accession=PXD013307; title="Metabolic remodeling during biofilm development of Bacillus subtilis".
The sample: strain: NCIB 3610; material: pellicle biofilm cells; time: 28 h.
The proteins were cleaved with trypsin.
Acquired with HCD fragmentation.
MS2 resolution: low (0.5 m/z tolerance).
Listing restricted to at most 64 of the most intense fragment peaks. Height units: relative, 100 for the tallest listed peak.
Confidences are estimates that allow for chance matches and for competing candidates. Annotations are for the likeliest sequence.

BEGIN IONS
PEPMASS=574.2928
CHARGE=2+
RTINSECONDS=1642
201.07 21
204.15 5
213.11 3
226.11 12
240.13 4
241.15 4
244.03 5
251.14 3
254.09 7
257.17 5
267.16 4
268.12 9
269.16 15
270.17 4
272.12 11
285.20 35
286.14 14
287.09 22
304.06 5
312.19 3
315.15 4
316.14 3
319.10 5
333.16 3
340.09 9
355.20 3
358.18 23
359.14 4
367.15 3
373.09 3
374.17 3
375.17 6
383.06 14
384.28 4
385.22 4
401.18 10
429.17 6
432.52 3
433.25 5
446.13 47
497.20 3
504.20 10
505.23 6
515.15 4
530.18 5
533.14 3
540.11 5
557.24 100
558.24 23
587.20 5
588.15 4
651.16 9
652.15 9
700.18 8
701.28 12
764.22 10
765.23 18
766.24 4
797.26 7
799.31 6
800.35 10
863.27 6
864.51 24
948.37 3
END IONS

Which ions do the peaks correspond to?
204.15 is y2 | 319.10 is y3 | 433.25 is y4 | 504.20 is y5 | 651.16 is y6 | 764.22 is y7 | 863.27 is y8 | 285.20 is b3 | 497.20 is b5 | 267.16 is b3-H2O | 268.12 is b3-NH3 | 367.15 is b4-NH3 | 257.17 is a3

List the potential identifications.
1) NGLVIM(+15.99)ANDGK | 0.99

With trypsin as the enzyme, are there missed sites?
Missed cleavages: none.

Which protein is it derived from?
Petrobactin-binding protein YclQ (yclQ, P94421), residues 193 to 203.

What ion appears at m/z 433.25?
The ion y4 accounts for m/z 433.25: the last 4 residues (NDGK), charge 1+.

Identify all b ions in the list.
b3 and b5.